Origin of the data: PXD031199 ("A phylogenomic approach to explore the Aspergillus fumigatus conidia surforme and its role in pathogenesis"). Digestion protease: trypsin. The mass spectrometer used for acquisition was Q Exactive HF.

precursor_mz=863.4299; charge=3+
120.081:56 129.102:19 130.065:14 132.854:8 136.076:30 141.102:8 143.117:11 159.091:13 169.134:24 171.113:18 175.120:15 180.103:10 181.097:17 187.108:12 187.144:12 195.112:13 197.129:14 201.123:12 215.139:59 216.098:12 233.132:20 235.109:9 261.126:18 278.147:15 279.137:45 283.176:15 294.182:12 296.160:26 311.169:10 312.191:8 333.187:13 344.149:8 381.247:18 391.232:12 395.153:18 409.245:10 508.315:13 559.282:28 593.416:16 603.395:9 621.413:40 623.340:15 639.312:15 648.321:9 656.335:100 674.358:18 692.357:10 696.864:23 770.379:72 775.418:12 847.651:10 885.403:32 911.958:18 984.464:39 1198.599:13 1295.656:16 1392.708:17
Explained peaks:
175.12  y1 +R
333.19  y3 +SA
559.28  y5 +PE
656.34  y6 +P
770.38  y7 +N
885.40  y8 +D
984.46  y9 +V
1198.60  y11 +TI
1295.66  y12 +P
1392.71  y13 +P
696.86  y13++
216.10  b3 +GGT
639.31  y6-NH3
311.17  b4-H2O
169.13  int(VP-CO)
187.14  int(TI-CO)
195.11  int(PP)
197.13  int(VP)
215.14  int(TI)
278.15  int(PPT-H2O)
294.18  int(VPP)
296.16  int(PPT)
312.19  int(PTI)
409.25  int(PPTI)
508.32  int(PPTIV)
623.34  int(PPTIVD)
120.08  Imm-F
136.08  Imm-Y
Suggested sequence: GGTIQDSAGYFVPPTIVDNPPESAR
Assignment confidence: 90%
Competing matches: none close
Modified residues: none | Formula: C114H174N30O39 | Precursor mass error: +4.8 ppm | Bonds covered: 11 of 24 | Neutral mass: 2587.268 Da | Cleavage: one end was not made by the enzyme